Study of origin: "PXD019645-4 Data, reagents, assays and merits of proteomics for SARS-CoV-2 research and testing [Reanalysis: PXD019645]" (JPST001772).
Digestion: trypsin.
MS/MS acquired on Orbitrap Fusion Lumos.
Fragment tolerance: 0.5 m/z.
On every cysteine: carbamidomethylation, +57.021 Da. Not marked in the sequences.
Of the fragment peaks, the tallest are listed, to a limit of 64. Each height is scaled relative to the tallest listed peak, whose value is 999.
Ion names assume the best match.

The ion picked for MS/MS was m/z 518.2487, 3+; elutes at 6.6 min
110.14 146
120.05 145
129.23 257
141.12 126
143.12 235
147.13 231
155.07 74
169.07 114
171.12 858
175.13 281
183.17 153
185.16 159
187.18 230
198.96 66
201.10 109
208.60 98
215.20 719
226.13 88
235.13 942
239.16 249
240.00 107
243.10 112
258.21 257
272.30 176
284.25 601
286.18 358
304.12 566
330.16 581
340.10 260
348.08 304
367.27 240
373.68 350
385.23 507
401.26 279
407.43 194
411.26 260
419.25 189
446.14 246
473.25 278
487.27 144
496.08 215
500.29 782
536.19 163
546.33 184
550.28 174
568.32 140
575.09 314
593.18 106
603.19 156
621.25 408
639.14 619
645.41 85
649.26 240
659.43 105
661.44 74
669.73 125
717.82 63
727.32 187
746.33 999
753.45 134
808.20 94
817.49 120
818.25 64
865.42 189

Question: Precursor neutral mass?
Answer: 1551.724 Da = 3 × (m/z − 1.00728).

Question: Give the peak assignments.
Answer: y(6) = 746.33 | b(10)-H2O^2+ = 500.29 | b(6) or b(12)^2+ = 639.14 | b(6)-H2O = 621.25 | y(6)^2+ = 373.68 | y(2)-H2O = 258.21 | y(5) = 649.26 | y(1) = 147.13 | b(5)-H2O = 550.28 | y(4) = 536.19 | b(2)-H2O = 183.17 | imm. H = 110.14 | b(5) = 568.32 | y(7) = 817.49 | b(2) = 201.10

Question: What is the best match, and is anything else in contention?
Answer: EAHETAPAPLEMEK
Chance of being right: 99%

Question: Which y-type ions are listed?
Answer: y1, y4, y5, y6 and y7.

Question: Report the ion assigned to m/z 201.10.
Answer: The ion at m/z 201.10 is b(2), corresponding to the first 2 residues (EA), charge 1+.

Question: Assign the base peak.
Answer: The peak at m/z 746.33 is assigned to y(6), which represents the last 6 residues (PLEMEK), charge 1+.